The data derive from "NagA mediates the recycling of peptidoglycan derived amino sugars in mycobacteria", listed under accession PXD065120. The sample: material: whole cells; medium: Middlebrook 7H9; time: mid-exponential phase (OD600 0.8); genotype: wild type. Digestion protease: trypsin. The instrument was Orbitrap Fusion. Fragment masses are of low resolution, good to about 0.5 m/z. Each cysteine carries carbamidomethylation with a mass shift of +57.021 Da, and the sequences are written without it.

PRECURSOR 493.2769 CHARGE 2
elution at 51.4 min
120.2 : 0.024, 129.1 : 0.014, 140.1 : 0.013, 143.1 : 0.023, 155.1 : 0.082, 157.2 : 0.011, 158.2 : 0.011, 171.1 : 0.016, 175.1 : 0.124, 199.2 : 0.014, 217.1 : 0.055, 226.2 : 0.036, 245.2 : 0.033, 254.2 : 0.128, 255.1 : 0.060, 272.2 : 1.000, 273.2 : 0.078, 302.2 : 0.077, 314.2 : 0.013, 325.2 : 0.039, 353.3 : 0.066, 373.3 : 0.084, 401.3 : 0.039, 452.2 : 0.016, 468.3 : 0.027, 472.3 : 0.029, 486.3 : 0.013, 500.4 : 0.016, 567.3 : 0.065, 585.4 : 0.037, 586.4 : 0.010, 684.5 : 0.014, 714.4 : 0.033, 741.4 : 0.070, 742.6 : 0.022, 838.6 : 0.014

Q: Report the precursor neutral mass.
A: Mass (neutral) 984.539 Da, computed as (m/z − 1.00728) × 2.

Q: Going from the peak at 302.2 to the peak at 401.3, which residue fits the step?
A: Delta = 99.1; match: valine (V) (residue mass 99.1).

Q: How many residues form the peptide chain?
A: Residues: 9.

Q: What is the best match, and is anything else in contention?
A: {"FPGVVVDPR": 0.99}

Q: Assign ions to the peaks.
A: 175.1: y1+; 217.1: a2+; 245.2: b2+; 254.2: y2-H2O+; 272.2: y2+; 302.2: b3+; 373.3: a4+; 401.3: b4+; 468.3: y4-H2O+; 472.3: a5+; 567.3: y5-H2O+; 585.4: y5+; 586.4: y5+ iso1; 714.4: b7+; 741.4: y7+; 742.6: y7+ iso1

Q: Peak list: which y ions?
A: y1, y2, y5 and y7.

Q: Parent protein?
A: L-lysine-epsilon aminotransferase (lat, I7FH82), residues 381 to 389.

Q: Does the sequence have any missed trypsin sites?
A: It has none.

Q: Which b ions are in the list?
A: b2, b3, b4 and b7.